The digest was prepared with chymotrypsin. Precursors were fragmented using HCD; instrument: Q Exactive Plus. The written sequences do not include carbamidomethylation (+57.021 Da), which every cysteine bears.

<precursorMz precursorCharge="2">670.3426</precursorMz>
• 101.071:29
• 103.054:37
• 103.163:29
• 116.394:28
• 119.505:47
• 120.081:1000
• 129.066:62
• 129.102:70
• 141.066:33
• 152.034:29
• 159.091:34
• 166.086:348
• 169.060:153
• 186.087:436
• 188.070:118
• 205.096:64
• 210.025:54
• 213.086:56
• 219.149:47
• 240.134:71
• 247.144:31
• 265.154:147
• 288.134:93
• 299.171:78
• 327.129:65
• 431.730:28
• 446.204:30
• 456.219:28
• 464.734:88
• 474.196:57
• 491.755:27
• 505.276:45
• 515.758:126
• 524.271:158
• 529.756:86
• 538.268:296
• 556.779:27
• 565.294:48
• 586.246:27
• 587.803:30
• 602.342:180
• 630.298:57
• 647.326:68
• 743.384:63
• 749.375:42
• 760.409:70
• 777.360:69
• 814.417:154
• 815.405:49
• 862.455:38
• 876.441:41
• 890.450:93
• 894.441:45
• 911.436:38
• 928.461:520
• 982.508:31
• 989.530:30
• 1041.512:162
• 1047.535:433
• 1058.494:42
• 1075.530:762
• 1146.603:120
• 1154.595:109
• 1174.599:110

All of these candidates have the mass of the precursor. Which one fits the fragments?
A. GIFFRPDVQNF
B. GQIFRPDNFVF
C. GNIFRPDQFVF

B (GQIFRPDNFVF).

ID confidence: 99%
Interpreted peaks: 166.086 is y1+ | 265.154 is y2+ | 894.441 is y7+ | 1041.512 is y8+ | 1154.595 is y9+ | 186.087 is b2+ | 299.171 is b3+ | 602.342 is b5+ | 814.417 is b7+ | 928.461 is b8+ | 464.734 is b8++ | 1075.530 is b9+ | 538.268 is b9++ | 1174.599 is b10+ | 587.803 is b10++ | 247.144 is y2-H2O+ | 876.441 is y7-H2O+ | 169.060 is b2-NH3+ | 911.436 is b8-NH3+ | 456.219 is b8-NH3++ | 1058.494 is b9-NH3+ | 529.756 is b9-NH3++ | 1047.535 is a9+ | 1146.603 is a10+ | 213.086 is int. PD | 327.129 is int. PDN | 474.196 is int. PDNF | 101.071 is immonium Q | 120.081 is immonium F